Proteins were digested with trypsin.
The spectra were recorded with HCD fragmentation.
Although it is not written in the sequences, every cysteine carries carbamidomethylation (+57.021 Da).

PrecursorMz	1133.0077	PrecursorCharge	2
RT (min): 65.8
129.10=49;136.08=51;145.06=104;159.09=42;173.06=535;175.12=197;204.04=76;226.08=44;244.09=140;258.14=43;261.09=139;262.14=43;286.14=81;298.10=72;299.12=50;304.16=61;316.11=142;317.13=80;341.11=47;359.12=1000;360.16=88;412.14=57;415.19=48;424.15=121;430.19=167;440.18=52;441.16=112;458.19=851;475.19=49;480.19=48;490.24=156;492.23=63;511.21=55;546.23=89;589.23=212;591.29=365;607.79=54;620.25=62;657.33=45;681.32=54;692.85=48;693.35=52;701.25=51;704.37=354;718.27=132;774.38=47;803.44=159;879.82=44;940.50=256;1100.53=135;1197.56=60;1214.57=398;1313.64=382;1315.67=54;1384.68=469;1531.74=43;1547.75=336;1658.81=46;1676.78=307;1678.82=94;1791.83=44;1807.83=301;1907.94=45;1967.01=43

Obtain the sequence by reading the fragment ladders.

The neutral mass calculated from the precursor m/z 1133.0077 and charge 2+ is 2264.001 Da.

Take water plus a proton (19.018) as the start and read the y series from the C-terminus:
y1 175.12: +156.10 = R
y2 304.16: +129.04 = E
y3 490.24: +186.08 = W
y4 591.29: +101.05 = T
y5 704.37: +113.08 = L/I
y6 803.44: +99.07 = V
y7 940.50: +137.06 = H
y8 1100.53: +160.03 = C(+57.02)
y9 1214.57: +114.04 = N
y10 1313.64: +99.07 = V
y11 1384.68: +71.04 = A
y12 1547.75: +163.07 = Y
y13 1676.78: +129.03 = E
y14 1807.83: +131.05 = M
Final y -> MH+: 457.18 = a stretch of undetermined residues

From a start of one proton (1.007), the b ions read from the N-terminal end:
b(n) 173.06: +172.05 = a gap that may be D + G (this step gives no order)
b(n) 244.09: +71.03 = A
b(n) 359.12: +115.03 = D
b(n) 458.19: +99.07 = V
b(n) 589.23: +131.04 = M
b(n) 718.27: +129.04 = E

So far the sequence reads [gap 172.05]ADVMEYAVNCHVLTWER, with masses in place of the unread parts. Mass does not tell L from I, so L stands for either.

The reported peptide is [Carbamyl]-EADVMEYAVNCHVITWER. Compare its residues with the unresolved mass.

- [Carbamyl]-E: calculated 172.048, observed 172.05
Total: 2263.999 Da calculated, 2264.001 Da from the precursor.

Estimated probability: 0.99
Labelled peaks: imm Y at 136.08, a1 at 145.06, imm W at 159.09, b1 at 173.06, y1 at 175.12, b2-H2O at 226.08, b2 at 244.09, internal ME at 261.09, internal ADV at 286.14, y2 at 304.16, b3-H2O at 341.11, b3 at 359.12, internal VME at 360.16, internal NCH at 412.14, internal MEY at 424.15, a4 at 430.19, b4-H2O at 440.18, b4 at 458.19, internal DVME at 475.19, y3 at 490.24, internal VNCH at 511.21, b5 at 589.23, y4 at 591.29, y9^2 at 607.79, y10^2 at 657.33, y11^2 at 692.85, y11^2 isotope at 693.35, y5 at 704.37, b6 at 718.27, y12^2 at 774.38, y6 at 803.44, y7 at 940.50, y8 at 1100.53, y9-NH3 at 1197.56, y9 at 1214.57, y10 at 1313.64, y11 at 1384.68, y12 at 1547.75, y13 at 1676.78, y14 at 1807.83